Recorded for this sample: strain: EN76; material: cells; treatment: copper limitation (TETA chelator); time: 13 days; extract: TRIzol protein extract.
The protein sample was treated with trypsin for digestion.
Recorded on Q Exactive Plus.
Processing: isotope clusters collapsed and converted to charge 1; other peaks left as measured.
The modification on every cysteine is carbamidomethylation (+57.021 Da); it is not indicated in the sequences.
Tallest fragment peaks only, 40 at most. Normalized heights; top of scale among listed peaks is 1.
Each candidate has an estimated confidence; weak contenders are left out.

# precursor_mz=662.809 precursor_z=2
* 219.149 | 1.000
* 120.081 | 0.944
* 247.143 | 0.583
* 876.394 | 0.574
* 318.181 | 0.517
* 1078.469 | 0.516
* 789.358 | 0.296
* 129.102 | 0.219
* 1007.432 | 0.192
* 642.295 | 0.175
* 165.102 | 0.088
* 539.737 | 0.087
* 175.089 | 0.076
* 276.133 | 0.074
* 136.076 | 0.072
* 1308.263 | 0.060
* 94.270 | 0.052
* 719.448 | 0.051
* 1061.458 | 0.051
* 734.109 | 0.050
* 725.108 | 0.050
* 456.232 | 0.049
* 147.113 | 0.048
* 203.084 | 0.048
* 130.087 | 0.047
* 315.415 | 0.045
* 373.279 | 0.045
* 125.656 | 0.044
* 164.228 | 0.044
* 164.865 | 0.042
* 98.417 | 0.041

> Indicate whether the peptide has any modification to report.
Negative.

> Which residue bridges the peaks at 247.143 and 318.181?
Measured gap 71.038 versus residue mass 71.037: a match to alanine (A).

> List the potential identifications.
FVAMSFGESHGR (prob. 99%)

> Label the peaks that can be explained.
Imm-F 120.081
int(AM-CO) 175.089
int(AM) 203.084
a2 219.149
b2 247.143
b3 318.181
y4 456.232
y10^2 539.737
y6 642.295
y7 789.358
y8 876.394
y9 1007.432
y10-NH3 1061.458
y10 1078.469